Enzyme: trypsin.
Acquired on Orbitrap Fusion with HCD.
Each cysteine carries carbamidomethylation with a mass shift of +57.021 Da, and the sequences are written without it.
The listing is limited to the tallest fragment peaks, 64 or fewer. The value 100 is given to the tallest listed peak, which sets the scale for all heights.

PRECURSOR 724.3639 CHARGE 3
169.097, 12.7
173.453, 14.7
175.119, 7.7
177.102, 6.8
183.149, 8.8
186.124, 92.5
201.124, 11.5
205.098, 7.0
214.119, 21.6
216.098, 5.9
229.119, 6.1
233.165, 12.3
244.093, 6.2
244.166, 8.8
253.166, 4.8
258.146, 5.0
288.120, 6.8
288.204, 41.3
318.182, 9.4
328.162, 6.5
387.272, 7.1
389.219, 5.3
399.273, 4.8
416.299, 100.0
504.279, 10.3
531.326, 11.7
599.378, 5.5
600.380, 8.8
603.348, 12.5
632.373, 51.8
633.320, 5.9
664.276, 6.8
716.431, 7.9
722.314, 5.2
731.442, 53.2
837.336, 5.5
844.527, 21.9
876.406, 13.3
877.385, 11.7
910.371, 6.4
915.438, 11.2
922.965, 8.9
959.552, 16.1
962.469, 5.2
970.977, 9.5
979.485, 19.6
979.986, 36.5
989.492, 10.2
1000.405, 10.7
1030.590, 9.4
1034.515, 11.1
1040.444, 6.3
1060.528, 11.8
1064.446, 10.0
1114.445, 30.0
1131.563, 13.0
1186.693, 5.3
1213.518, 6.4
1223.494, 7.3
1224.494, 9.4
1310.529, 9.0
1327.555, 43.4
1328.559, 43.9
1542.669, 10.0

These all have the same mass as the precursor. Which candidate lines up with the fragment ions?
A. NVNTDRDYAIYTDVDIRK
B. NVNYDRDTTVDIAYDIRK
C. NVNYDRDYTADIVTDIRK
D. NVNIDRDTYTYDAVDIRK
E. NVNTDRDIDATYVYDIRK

Option C, NVNYDRDYTADIVTDIRK.

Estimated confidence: 99%
Assigned peaks: 416.299 y3 | 186.124 a2 | 731.442 y6 | 632.373 y5 | 1328.559 b11 13C | 1327.555 b11 | 979.986 y16^2 13C | 844.527 y7 | 214.119 b2 | 979.485 y16^2 | 959.552 y8 | 531.326 y4 | 877.385 b7 | 201.124 int VT | 970.977 y16-NH3^2 | 1030.590 y9 | 1310.529 b11-NH3 | 664.276 b11^2 | 288.120 int TAD | 328.162 b3 | 1040.444 b8 | 229.119 int DI | 399.273 y3-NH3